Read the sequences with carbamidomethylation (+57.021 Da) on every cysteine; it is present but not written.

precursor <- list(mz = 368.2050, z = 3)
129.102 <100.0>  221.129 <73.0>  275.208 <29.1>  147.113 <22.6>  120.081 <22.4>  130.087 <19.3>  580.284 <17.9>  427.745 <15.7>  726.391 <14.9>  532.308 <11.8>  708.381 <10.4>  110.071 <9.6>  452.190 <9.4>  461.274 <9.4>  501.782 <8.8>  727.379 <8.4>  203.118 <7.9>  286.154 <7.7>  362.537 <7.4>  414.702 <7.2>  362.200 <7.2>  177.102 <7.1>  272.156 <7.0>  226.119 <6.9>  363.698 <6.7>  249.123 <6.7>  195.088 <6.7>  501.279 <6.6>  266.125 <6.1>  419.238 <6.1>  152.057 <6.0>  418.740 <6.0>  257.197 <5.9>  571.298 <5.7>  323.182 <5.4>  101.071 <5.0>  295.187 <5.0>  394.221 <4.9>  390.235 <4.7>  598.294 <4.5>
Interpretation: TFKGHAADKK (99%)
Calculated monoisotopic mass: 1101.5931 Da
Precursor mass error: +0.1 ppm
Cleavages seen: 8 of 9
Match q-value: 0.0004
Protein: Small ribosomal subunit protein uS19 (rpsS, Q2SU31)
Position in protein: 79-88
Species: Burkholderia thailandensis
Neutral mass: 1101.593 Da
Peak labels:
Imm-H 110.071
Imm-F 120.081
y1-H2O 129.102
y1-NH3 130.087
y1 147.113
internal GH 195.088
a2 221.129
b2 249.123
y2-H2O 257.197
internal GHA 266.125
y2 275.208
b5 2+ 286.154
internal KGH 323.182
precursor-H2O 3+ 362.200
precursor-H2O 3+ isotope 362.537
y7 2+ 363.698
y3 390.235
internal KGHA 394.221
b8 2+ 414.702
y8-H2O 2+ 418.740
y8-H2O 2+ isotope 419.238
y8 2+ 427.745
y4 461.274
y9 2+ 501.279
y5 532.308
b5 571.298
y7-H2O 708.381
y7 726.391

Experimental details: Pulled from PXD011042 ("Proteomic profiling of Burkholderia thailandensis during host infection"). The study's record names Homo sapiens and Burkholderia thailandensis. Recorded for this sample: extract: total lysate (input); fraction: gel band 10. Protein cleavage by trypsin. The measurements were made on Q Exactive.